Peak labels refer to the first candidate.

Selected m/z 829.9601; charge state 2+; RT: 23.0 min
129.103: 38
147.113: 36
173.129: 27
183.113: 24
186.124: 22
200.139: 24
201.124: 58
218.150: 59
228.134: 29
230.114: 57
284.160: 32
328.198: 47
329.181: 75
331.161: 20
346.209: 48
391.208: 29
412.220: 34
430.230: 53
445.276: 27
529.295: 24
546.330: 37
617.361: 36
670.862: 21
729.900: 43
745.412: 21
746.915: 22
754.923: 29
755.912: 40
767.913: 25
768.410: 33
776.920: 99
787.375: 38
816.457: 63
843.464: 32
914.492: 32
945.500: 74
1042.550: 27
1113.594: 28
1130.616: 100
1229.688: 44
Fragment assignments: {"y1 +K": 147.11, "y2 +A": 218.15, "y3 +Q": 346.21, "y4 +V": 445.28, "y5 +T": 546.33, "y6 +A": 617.36, "y8 +AQ": 816.46, "y9 +E": 945.50, "y10 +K[Carbamidomethyl]": 1130.62, "y11 +V": 1229.69, "y13^2 +TQ": 729.90, "b2 +VT": 201.12, "b4 +TQ": 430.23, "b5 +V": 529.30, "b7 +K[Carbamidomethyl]E": 843.46, "b8 +A": 914.49, "b9 +Q": 1042.55, "b10 +A": 1113.59, "y1-H2O": 129.10, "y2-H2O": 200.14, "y3-H2O": 328.20, "y3-NH3": 329.18, "y12-NH3^2": 670.86, "b2-H2O": 183.11, "b3-H2O": 284.16, "b4-H2O": 412.22, "a2": 173.13, "int(QV)": 228.13, "int(TQ)": 230.11, "int(TTQ)": 331.16}
Hits:
#1 VTTQVK[Carbamidomethyl]EAQATVQAK - 90%
Mods: carbamidomethylation on K6; Theoretical neutral mass: 1657.8999 Da; Error: +3.5 ppm; Intensity explained: 78%; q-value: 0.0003; Residues the ladder does not order: V1-T2, T3-Q4

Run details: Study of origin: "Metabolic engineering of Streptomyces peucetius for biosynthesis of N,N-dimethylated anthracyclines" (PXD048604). This one is from Streptomyces peucetius subsp. caesius. Digestion protease: trypsin. Spectra were acquired by HCD fragmentation; the instrument was Q Exactive HF.